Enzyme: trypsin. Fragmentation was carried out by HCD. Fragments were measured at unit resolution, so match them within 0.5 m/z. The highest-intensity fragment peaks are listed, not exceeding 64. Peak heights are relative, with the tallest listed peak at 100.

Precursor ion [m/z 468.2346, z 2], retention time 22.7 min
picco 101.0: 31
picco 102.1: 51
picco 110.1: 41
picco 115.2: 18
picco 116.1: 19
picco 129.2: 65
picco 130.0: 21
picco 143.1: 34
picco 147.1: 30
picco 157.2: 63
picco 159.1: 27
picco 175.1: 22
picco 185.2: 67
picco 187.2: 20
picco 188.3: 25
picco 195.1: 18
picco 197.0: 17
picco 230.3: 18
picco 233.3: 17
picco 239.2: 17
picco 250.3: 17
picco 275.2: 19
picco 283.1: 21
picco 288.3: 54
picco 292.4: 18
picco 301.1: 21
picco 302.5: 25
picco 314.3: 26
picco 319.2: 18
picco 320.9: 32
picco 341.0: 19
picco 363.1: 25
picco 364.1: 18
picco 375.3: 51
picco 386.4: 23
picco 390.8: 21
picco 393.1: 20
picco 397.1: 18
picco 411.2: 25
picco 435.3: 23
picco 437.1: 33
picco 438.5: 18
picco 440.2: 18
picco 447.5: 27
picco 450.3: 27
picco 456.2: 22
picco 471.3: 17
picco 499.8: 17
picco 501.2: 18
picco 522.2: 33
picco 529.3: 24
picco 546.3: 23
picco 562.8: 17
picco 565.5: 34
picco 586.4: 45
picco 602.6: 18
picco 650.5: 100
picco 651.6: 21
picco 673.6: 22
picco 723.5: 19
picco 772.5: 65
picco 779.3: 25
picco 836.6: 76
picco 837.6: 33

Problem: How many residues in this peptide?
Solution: Residues: 9.

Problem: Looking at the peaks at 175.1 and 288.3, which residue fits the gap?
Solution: Observed 113.2, residue mass 113.1, matched to leucine or isoleucine (L/I).

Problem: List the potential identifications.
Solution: {"VGEGASM(ox)IR": "confident"}

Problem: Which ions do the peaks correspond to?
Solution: {"a2": 129.2, "b2": 157.2, "y1": 175.1, "y2": 288.3, "y3": 435.3, "b6": 501.2, "y4": 522.2, "y6": 650.5, "y6 iso1": 651.6, "y7": 779.3, "y8": 836.6, "y8 iso1": 837.6}

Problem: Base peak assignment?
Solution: The peak at m/z 650.5 belongs to y6, i.e. the last 6 residues (GASMIR), charge 1+.

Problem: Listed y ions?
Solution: y1, y2, y3, y4, y6, y7 and y8.

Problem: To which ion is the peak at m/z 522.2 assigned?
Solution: m/z 522.2 = y4; the last 4 residues (SMIR), charge 1+.

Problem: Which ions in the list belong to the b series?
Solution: b2 and b6.